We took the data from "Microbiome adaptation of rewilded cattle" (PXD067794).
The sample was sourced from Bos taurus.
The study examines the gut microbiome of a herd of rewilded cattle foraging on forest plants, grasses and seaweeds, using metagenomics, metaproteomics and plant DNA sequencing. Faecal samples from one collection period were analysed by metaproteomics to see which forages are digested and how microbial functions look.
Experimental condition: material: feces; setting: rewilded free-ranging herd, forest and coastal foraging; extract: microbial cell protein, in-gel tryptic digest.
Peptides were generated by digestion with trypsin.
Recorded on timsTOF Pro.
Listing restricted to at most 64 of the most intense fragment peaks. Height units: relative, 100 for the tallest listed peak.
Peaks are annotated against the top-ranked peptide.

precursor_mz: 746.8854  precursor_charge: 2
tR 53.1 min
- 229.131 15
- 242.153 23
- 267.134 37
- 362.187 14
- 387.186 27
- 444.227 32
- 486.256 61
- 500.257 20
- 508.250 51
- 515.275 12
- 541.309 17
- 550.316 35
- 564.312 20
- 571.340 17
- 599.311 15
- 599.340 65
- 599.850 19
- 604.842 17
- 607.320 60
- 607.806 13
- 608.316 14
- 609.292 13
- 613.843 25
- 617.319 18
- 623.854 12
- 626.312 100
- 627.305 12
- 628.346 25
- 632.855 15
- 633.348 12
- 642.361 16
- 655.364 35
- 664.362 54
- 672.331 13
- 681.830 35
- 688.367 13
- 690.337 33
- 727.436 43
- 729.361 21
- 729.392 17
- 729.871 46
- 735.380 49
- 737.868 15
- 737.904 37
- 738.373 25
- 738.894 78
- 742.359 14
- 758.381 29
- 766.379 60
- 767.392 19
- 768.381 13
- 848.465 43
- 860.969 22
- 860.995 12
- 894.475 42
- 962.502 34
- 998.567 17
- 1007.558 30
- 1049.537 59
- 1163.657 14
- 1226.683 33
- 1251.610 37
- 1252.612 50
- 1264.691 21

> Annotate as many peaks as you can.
{"508.250": "y4", "607.320": "y5", "735.380": "y6", "848.465": "y7", "962.502": "y8", "1049.537": "y9", "1251.610": "y10", "626.312": "y10 2+", "690.337": "y11 2+", "242.153": "b2", "444.227": "b3", "758.381": "b6", "229.131": "y2-NH3", "681.830": "y11-NH3 2+", "737.868": "prec-H2O 2+", "738.373": "prec-NH3 2+", "1252.612": "y10 iso1"}

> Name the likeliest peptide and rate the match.
IQW(ox)SNLQVFDAR
Certainty: fairly confident

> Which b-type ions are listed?
b2, b3 and b6.

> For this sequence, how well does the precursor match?
theoretical_mz=746.8808; error=+6.2 ppm.

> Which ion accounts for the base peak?
The identity of the m/z 626.312 peak is y10 2+: the last 10 residues (WSNLQVFDAR), charge 2+.

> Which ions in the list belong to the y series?
y4, y5, y6, y7, y8, y9, y10 and y11.